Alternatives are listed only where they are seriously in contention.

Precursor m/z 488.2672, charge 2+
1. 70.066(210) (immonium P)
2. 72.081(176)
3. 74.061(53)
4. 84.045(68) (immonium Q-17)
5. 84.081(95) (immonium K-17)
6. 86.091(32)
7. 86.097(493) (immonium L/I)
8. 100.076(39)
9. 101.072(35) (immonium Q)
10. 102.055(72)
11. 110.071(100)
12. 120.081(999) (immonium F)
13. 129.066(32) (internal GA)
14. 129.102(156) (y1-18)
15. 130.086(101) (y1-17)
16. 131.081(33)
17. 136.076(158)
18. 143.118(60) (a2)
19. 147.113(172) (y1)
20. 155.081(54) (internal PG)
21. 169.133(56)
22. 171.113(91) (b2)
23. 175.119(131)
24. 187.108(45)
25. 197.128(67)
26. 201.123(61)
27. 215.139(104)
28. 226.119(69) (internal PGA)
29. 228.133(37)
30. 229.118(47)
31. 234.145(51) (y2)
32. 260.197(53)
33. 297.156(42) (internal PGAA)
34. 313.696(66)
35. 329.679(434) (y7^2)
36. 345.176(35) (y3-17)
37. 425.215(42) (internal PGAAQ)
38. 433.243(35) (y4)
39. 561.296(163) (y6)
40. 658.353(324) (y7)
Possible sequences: {"LGFPGAAQSK": 0.99}
PTMs: none
Molecular formula: C44H70N12O13
Error: +1.3 ppm
Matched intensity: 74%
Bond coverage: 6 of 9
Source protein: Non-specific lipid-transfer protein-like 2 (daf-22, G5EDP2)
Location: 402-411
Taxon: Caenorhabditis elegans
Order not fixed by the main ion series: L1-G2, G5-A6, A7-Q8

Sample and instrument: Organisms in this study: Caenorhabditis elegans and Homo sapiens. Cleaved with trypsin. These are HCD spectra acquired on Q Exactive HF.